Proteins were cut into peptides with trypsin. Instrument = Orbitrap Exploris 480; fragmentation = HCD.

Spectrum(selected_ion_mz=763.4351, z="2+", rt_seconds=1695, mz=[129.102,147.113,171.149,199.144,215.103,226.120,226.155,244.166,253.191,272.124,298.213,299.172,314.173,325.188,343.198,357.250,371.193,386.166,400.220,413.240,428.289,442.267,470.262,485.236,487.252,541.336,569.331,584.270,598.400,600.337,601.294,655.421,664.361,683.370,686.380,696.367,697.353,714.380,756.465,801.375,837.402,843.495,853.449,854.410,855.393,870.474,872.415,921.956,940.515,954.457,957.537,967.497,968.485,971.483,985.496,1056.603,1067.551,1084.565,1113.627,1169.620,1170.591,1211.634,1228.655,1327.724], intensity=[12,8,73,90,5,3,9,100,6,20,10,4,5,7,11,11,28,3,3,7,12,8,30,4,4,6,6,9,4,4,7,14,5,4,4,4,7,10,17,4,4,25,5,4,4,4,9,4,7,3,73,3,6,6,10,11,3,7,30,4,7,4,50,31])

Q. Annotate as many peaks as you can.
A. {"147.11": "y1", "244.17": "y2", "357.25": "y3", "428.29": "y4", "655.42": "y7", "756.47": "y8", "843.50": "y9", "957.54": "y10", "1056.60": "y11", "1113.63": "y12", "1228.66": "y13", "1327.72": "y14", "664.36": "y14^2", "199.14": "b2", "298.21": "b3", "413.24": "b4", "470.26": "b5", "569.33": "b6", "683.37": "b7", "985.50": "b11", "1169.62": "b13", "129.10": "y1-18", "226.16": "y2-18", "940.52": "y10-17", "1211.63": "y13-17", "853.45": "b9-18", "171.15": "a2", "442.27": "a5", "541.34": "a6", "215.10": "int. VD", "272.12": "int. VDG", "299.17": "int. GGIA", "314.17": "int. VVD", "371.19": "int. VVDG", "386.17": "int. DGVN"}

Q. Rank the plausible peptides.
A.
1. VVVDGVNSTGGIAIPK: 99%

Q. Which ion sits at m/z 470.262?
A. The annotation at m/z 470.262 is b5, which stands for the first 5 residues (VVVDG), charge 1+.